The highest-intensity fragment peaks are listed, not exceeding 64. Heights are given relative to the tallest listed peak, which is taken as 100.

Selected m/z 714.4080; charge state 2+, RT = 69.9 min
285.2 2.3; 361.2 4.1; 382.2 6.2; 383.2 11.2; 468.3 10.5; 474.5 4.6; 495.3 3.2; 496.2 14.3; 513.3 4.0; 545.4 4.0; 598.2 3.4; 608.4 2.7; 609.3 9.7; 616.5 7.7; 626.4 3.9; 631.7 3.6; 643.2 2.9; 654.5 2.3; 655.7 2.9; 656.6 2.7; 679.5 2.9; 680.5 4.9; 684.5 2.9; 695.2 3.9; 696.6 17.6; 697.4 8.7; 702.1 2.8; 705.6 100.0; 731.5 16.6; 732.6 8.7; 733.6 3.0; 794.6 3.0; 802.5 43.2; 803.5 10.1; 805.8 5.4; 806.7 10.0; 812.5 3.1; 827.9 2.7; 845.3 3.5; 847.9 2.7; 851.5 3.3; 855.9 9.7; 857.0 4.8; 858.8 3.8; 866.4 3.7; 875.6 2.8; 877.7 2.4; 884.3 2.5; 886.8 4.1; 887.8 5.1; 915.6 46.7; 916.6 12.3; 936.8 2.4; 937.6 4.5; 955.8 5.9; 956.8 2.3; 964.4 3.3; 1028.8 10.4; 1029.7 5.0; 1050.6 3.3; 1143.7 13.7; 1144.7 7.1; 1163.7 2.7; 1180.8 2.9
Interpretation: QGVDILADAALLTK
Estimated confidence: 99%
Mods: none
Formula: C63H110N16O21
Calculated mass: 1426.8031 Da
Precursor error: -1.2 ppm
Cleavages seen: 10 of 13
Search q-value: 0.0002
Measured neutral mass: 1426.801 Da
Interpreted peaks:
mz,ion
285.2,b3
361.2,y3
382.2,b4-H2O
383.2,b4-NH3
474.5,y4
495.3,b5-H2O
496.2,b5-NH3
513.3,b5
545.4,y5
608.4,b6-H2O
609.3,b6-NH3
616.5,y6
626.4,b6
679.5,b7-H2O
680.5,b7-NH3
705.6,parent-H2O++
731.5,y7
732.6,y7 isotope
794.6,b8-H2O
802.5,y8
803.5,y8 isotope
812.5,b8
866.4,b9-NH3
915.6,y9
916.6,y9 isotope
937.6,b10-NH3
1028.8,y10
1029.7,y10 isotope
1050.6,b11-NH3
1143.7,y11
1144.7,y11 isotope
1163.7,b12-NH3
1180.8,b12

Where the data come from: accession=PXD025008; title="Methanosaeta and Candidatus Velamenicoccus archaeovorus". Sample details: run type: fraction series; organism: Methanosaeta and Candidatus Velamenicoccus archaeovorus (enrichment culture); material: cells; medium: methanogenic medium with limonene as carbon source; extract: 10 000 S pellet (10kS cells); fraction: gel slice 01. Proteolysis was carried out with trypsin. Instrument used: LTQ Orbitrap Velos. Fragmentation used: CID. Fragments were measured at unit resolution, so match them within 0.5 m/z.